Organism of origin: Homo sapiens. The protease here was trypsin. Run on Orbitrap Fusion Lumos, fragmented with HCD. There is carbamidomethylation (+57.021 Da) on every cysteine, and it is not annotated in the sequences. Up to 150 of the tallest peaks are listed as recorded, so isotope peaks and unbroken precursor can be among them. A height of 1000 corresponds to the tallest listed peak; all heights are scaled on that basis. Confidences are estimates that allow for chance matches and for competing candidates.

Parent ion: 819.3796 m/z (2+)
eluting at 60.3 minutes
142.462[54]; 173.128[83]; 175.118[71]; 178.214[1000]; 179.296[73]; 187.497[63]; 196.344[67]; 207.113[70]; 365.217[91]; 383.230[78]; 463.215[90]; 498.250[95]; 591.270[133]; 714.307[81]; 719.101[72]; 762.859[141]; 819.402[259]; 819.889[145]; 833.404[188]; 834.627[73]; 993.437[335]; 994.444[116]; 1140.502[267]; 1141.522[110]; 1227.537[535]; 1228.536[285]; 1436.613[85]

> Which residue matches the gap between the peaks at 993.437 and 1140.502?
A gap of 147.065 fits phenylalanine (F), residue mass 147.068.

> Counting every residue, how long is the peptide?
Peptide length = 12 residues.

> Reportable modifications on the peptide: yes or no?
Yes, namely cyclisation to pyroglutamate on the N-terminus and a diglycine remnant of ubiquitin on K8.

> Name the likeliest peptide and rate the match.
[-17.0265]-QVSISFCK[+114.0429]QCQR, probability 99%

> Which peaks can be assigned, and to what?
1227.537 y8+, 993.437 y6+, 1228.536 y8+ iso1, 1140.502 y7+, 833.404 y5+, 591.270 y4+, 994.444 y6+ iso1, 498.250 b5+, 463.215 y3+, 175.118 y1+

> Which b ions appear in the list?
b5.

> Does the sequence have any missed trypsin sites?
There are none.

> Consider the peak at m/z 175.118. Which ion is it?
The m/z 175.118 peak is y1+, meaning the last residue (R), charge 1+.